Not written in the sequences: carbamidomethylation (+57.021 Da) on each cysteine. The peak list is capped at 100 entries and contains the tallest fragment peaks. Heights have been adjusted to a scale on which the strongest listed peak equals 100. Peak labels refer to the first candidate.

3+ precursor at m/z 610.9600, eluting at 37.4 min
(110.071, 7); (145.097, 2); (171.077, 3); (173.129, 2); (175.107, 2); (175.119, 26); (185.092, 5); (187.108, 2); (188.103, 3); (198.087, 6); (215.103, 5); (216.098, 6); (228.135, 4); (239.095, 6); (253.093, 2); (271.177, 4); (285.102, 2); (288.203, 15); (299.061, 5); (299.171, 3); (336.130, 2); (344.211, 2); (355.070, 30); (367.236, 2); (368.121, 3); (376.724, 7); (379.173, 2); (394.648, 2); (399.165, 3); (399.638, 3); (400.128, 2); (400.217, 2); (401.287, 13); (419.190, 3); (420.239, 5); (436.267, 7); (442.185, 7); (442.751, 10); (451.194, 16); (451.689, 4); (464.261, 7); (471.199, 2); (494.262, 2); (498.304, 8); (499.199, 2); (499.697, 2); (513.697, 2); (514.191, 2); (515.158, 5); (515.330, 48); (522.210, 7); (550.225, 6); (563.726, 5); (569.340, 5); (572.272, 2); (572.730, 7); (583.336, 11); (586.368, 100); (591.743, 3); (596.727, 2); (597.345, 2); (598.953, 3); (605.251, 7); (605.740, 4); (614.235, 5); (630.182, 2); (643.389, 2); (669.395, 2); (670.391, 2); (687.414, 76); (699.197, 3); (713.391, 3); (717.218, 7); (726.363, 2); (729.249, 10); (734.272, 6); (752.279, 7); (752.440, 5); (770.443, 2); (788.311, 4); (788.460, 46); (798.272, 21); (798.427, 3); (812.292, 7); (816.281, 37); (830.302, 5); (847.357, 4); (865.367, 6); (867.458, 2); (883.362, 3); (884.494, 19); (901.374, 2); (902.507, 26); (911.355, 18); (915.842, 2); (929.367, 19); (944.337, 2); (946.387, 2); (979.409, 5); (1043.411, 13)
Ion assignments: immonium H 110.071, y1 175.119, a2 187.108, int(NT-CO) 188.103, int(NT-H2O) 198.087, b2 215.103, int(NT) 216.098, int(LN) 228.135, int(HD) 253.093, y2-NH3 271.177, int(M(ox)H) 285.102, y2 288.203, int(ANL) 299.171, y6^2 344.211, int(HDD) 368.121, b7-H2O^2 399.638, int(DM(ox)H) 400.128, int(TANL) 400.217, y3 401.287, y8-H2O^2 442.751, a4 471.199, y4-NH3 498.304, b4 499.199, b9-NH3^2 513.697, int(DM(ox)HD) 515.158, y4 515.330, b9^2 522.210, b5-CH4SO 550.225, b10-H2O^2 563.726, y5-NH3 569.340, b10^2 572.730, y5 586.368, y6-NH3 670.391, y6 687.414, y13-H2O^2 726.363, b6 729.249, y7 788.460, b7-H2O 798.272, b7 816.281, b8-CH4SO 865.367, y8-H2O 884.494, a8 901.374, y8 902.507, b8-H2O 911.355, b8 929.367, b9-CH4SO 979.409, b9 1043.411
Best candidate: VDM(ox)HDDSLNTTANLIR [99%]
PTMs: oxidation on M3 | Precursor error: +0.2 ppm | Share of listed intensity explained: 72% | Source protein: RNA-binding protein 48 (RBM48, Q5RL73) | Protein positions: 319-334 | Species: Homo sapiens | Observed mass: 1829.858 Da | Stretches of unproven order: V1-D2, M3-H4

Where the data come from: Taxon: Homo sapiens. The proteins underwent trypsin digestion. Precursors were fragmented using HCD.